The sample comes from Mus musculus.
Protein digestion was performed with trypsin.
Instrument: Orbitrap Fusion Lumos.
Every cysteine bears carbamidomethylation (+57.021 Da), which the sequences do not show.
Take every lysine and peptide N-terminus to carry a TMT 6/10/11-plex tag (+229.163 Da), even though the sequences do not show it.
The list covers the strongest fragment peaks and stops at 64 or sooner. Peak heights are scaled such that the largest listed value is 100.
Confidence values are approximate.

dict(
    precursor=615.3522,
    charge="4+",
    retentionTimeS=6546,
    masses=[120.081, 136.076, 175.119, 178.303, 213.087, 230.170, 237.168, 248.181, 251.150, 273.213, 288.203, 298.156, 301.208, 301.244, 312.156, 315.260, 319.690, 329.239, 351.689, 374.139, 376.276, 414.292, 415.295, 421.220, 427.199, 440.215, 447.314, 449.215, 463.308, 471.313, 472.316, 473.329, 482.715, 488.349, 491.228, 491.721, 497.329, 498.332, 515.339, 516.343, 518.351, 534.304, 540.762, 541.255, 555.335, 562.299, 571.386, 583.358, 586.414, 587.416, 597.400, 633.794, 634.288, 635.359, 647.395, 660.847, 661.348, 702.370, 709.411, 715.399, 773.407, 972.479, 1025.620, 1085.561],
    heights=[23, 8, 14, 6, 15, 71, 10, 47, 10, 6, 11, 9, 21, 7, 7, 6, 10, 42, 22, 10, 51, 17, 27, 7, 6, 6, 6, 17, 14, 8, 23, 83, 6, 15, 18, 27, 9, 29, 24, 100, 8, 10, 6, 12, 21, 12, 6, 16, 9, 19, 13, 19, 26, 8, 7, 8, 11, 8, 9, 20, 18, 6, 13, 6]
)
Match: VPEM[Oxidation]AVPDVHLPDVQLPK, very high, 99%
Modifications: oxidation on M4
Chemical formula: C106[13C]8H186N24[15N]2O31S
Monoisotopic mass: 2457.3707 Da
Matched intensity: 37%
Bonds covered: 9 of 17
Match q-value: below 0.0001
Protein: Periaxin (Prx, O55103)
Protein's organism: Mus musculus
Order not fixed by the main ion series: P2-E3, V6-H10, P12-Q15
Fragment annotation:
376.28: y1
473.33: y2
237.17: y2++
586.41: y3
1025.62: y7
635.36: y15+++
329.24: b1
555.34: b3
702.37: b4
773.41: b5
660.85: b10++
709.41: b5-CH4SO
301.24: a1
312.16: int VPD
374.14: int PEM[Oxidation]
440.22: int PDVQ
449.22: int PDVH
562.30: int PDVHL
230.17: whole tag
661.35: b10++ iso1